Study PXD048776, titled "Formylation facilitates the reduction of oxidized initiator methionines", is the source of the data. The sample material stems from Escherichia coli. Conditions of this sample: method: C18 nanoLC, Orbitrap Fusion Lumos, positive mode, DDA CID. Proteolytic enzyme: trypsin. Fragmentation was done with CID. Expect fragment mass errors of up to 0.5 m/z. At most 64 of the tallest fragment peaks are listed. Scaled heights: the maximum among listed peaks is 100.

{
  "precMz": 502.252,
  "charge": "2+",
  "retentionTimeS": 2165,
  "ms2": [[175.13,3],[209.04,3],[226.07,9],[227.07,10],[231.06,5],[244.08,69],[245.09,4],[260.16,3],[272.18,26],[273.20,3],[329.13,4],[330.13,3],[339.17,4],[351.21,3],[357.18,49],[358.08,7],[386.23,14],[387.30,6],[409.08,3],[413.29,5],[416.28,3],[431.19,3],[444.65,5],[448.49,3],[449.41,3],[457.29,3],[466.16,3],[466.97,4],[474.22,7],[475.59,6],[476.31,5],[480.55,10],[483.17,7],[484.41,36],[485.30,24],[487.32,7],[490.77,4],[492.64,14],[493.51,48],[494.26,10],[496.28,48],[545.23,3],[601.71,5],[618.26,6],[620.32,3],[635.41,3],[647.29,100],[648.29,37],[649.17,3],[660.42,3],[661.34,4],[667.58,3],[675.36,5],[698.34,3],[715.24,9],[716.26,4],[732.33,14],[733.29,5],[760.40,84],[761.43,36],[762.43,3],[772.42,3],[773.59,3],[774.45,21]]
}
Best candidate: DQIFNNPR (prob. 99%)
Mods: none; Monoisotopic mass: 1002.4883 Da; Share of listed intensity explained: 64%; Backbone bonds with an ion: 5 of 7; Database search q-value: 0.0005; Protein match: Dipeptide transport ATP-binding protein DppF (dppF, P37313); Residues: 247-254; Species: Escherichia coli; Neutral mass: 1002.489 Da; Order taken from the database: D1-Q2, F4-N5
Identified fragments:
* 175.13 = y1
* 226.07 = b2-H2O
* 227.07 = b2-NH3
* 244.08 = b2
* 272.18 = y2
* 329.13 = a3
* 339.17 = b3-H2O
* 357.18 = b3
* 358.08 = b3 13C
* 386.23 = y3
* 493.51 = parent-H2O++
* 618.26 = b5
* 647.29 = y5
* 648.29 = y5 13C
* 715.24 = b6-NH3
* 716.26 = b6-NH3 13C
* 732.33 = b6
* 733.29 = b6 13C
* 760.40 = y6
* 761.43 = y6 13C